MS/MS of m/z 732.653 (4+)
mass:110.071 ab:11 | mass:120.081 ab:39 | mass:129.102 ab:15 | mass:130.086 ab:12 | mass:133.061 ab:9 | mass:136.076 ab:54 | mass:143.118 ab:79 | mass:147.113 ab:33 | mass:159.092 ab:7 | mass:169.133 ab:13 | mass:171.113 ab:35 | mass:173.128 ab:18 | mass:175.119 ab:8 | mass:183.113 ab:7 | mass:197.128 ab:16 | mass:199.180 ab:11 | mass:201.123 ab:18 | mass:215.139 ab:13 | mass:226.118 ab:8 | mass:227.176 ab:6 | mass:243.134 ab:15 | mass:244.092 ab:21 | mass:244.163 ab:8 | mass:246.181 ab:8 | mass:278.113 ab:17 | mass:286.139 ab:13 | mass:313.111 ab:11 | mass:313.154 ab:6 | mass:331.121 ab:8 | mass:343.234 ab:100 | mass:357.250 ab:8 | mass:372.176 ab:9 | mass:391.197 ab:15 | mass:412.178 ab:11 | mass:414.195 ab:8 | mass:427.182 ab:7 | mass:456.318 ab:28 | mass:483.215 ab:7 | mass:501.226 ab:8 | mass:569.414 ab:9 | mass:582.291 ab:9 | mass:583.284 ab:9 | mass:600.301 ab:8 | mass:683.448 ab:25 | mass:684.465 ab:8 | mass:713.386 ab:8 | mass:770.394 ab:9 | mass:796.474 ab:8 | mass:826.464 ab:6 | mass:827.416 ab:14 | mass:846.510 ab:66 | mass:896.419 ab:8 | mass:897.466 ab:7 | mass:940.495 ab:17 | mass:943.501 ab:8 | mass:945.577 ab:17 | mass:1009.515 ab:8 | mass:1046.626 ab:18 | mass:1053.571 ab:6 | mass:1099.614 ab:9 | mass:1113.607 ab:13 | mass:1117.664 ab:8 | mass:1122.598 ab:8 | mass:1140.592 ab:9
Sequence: AVDQSVLLMRPEAELSAATVYNLLPVK [very high, 99%]
PTMs: none; Theoretical neutral mass: 2926.5838 Da; Explained intensity: 75%; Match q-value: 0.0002; Protein match: Alpha-2-macroglobulin (A2M, Q7SIH1); Location: 599-625
Peak assignments: 343.234 = y3, 143.118 = a2, 846.510 = y7, 136.076 = Y immonium, 171.113 = b2, 147.113 = y1, 456.318 = y4, 683.448 = y6, 244.092 = DQ internal, 1046.626 = y9, 201.123 = LS internal, 173.128 = LS-CO internal, 278.113 = YN internal, 945.577 = y8, 197.128 = PV internal, 129.102 = y1-H2O, 243.134 = EL internal, 391.197 = YNL internal, 215.139 = EL-CO internal, 286.139 = b3, 169.133 = PV-CO internal, 1113.607 = b10, 130.086 = y1-NH3, 199.180 = LL-CO internal, 770.394 = b14 2+, 582.291 = b6-H2O, 246.181 = y2, 501.226 = b5, 713.386 = b7, 414.195 = b4, 600.301 = b6, 1117.664 = y10, 483.215 = b5-H2O, 427.182 = PEAE internal, 183.113 = LS-H2O internal, 897.466 = b17-NH3 2+, 227.176 = LL internal, 826.464 = b8

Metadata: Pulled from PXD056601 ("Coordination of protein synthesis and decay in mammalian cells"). Taxon: Mus musculus. For digestion, trypsin was used. Spectra were recorded on Orbitrap Exploris 480 using HCD fragmentation.